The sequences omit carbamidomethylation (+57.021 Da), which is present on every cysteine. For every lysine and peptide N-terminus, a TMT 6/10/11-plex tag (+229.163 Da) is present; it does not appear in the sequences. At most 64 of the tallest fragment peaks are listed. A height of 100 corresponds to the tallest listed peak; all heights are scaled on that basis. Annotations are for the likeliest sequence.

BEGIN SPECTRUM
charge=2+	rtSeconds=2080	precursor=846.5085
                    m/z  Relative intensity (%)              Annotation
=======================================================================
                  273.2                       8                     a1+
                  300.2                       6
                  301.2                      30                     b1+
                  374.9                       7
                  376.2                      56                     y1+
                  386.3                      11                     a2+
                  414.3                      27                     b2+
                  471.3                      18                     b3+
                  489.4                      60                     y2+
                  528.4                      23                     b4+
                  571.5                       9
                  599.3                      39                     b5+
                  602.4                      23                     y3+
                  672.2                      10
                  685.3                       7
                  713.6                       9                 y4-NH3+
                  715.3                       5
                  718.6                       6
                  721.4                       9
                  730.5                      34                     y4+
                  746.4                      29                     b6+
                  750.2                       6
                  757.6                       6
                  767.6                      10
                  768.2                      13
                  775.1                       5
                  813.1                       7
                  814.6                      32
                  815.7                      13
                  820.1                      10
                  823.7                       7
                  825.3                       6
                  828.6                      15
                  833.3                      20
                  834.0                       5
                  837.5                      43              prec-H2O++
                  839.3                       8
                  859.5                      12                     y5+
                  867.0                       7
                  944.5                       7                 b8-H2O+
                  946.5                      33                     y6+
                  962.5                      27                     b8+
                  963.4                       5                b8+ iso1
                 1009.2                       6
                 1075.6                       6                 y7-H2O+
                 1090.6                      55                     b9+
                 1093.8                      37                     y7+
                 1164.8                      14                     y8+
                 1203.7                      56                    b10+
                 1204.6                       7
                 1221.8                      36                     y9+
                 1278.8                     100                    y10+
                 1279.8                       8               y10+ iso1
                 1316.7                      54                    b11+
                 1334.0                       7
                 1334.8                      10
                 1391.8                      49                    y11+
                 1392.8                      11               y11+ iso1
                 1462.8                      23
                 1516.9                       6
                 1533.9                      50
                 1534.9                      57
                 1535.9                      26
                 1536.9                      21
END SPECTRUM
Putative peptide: AIGGAFSEQILK
Confidence: 99%
Modified residues: only the fixed ones
Calculated monoisotopic mass: 1691.0024 Da
Precursor error: +0.1 ppm
Bond coverage: 11 of 11
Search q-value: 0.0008
Protein match: NADP-dependent malic enzyme (ME1, P48163)
Residues: 381-392
Organism: Homo sapiens
Order taken from the database: none

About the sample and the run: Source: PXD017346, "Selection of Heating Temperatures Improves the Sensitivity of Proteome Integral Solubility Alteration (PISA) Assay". Organism: Homo sapiens. The study evaluates how the choice of heating temperatures affects the sensitivity of the proteome integral solubility alteration (PISA) thermal shift assay. Human cell line lysate was treated with a ligand (here 10 mM NAD) or control, heated at selected temperatures (52 and 54 °C), and the soluble fractions were compared by TMT-based quantitative proteomics. Sample conditions: material: cell line lysate. The digest was prepared with trypsin. Acquisition: CID on Orbitrap Fusion. Expect fragment mass errors of up to 0.5 m/z.